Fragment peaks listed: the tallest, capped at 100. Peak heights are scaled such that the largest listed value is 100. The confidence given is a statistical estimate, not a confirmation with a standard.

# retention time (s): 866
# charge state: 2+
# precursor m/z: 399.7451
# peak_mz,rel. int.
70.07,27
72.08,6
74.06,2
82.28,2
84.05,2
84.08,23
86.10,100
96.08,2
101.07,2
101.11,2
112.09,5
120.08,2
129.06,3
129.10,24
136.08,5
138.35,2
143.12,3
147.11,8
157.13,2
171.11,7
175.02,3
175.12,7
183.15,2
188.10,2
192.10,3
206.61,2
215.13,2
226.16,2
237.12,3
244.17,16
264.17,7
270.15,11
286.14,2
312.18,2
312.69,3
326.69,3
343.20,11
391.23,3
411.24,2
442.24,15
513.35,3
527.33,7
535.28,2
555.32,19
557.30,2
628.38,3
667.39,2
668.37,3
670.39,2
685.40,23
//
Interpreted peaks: 147.11: y1; 244.17: y2; 513.35: y4; 628.38: y5; 685.40: y6; 343.20: y6(2+); 171.11: b2; 286.14: b3; 442.24: b4; 555.32: b5; 326.69: b6(2+); 129.10: y1-18; 226.16: y2-18; 667.39: y6-18; 668.37: y6-17; 143.12: a2; 527.33: a5; 391.23: parent-17(2+); 70.07: P immonium; 84.08: K-17 immonium; 86.10: L/I immonium; 101.11: K immonium; 112.09: R-17 immonium
Possible peptides:
  LGDRLPK: very high
Mods: none
Matched intensity: 79%
Backbone bonds with an ion: 6 of 6

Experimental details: Enzymatic digestion was performed using trypsin. Which instrument? Q Exactive HF.